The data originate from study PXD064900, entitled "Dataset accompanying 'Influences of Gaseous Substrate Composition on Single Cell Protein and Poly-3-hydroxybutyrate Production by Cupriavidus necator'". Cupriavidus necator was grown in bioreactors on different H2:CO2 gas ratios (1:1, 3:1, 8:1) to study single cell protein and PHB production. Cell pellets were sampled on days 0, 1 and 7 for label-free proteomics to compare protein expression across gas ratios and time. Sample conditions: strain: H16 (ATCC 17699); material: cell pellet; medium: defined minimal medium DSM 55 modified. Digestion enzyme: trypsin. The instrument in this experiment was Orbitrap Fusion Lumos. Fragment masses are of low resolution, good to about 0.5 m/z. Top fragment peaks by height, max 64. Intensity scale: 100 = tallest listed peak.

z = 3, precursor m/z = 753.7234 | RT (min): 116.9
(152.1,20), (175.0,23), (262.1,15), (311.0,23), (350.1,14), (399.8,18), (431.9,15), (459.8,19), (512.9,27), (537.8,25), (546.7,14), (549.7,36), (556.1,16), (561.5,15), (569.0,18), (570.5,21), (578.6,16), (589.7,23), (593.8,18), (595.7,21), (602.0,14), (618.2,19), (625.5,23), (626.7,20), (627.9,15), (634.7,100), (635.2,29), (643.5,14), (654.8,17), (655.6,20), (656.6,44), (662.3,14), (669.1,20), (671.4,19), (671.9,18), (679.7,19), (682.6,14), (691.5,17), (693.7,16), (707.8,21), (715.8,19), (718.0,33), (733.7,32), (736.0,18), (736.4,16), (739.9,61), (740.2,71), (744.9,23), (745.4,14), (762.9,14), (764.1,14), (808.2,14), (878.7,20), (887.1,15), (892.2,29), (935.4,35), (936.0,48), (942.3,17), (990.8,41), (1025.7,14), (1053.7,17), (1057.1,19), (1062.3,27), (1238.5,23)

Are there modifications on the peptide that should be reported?
Yes. Modification entry: oxidation on M1.

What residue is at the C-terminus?
The residue is arginine (R).

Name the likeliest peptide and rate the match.
M[Oxidation]NQNNYPIPSREEILGVLR (firm)

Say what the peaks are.
634.7: y11^2
740.2: y13^2
936.0: y16^2
175.0: y1
878.7: y15^2
1057.1: y18^2
618.2: b5
691.5: y12^2
262.1: b2

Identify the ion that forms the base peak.
That peak, m/z 634.7, is y11^2: the last 11 residues (PSREEILGVLR), charge 2+.